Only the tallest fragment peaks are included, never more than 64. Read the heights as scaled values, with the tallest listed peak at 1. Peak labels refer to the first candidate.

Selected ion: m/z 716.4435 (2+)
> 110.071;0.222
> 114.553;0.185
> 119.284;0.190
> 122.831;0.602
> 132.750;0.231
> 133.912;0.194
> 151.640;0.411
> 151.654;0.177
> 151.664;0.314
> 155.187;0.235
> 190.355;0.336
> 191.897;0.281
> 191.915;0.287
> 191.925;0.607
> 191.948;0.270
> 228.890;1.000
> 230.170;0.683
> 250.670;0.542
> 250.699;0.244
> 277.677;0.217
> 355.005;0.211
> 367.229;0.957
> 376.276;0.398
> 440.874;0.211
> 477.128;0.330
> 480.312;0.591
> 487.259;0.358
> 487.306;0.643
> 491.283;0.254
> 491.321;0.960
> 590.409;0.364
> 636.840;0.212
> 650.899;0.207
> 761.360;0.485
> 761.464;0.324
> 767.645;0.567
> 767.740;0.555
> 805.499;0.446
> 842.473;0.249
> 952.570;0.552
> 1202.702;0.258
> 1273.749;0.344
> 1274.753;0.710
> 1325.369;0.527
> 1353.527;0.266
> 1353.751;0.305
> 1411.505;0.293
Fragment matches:
376.28: y1
590.41: y3
805.50: y6
952.57: y7
367.23: b1
480.31: b2
842.47: b6
110.07: imm. H
230.17: tag ion
Assignment: [+229.1629]-HIFGSATIK[+229.1629] (98%)
Calculated mass: 1430.8651 Da
Backbone bonds with an ion: 5 of 8
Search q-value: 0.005
Precursor neutral mass: 1430.872 Da
Order taken from the database: G4-A6, T7-I8

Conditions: Species of origin: Lacticaseibacillus rhamnosus. Experimental condition: strain: BS-Pro-8 (KCTC 15876BP); material: bacterial vesicles (extracellular vesicles and cell-derived vesicles, pooled); method: TMT 6-plex, nano-LC C18, Orbitrap Exploris 480; tmt channels: extracellular vesicles and cell-derived vesicles. Proteolytic enzyme: trypsin. These are HCD spectra.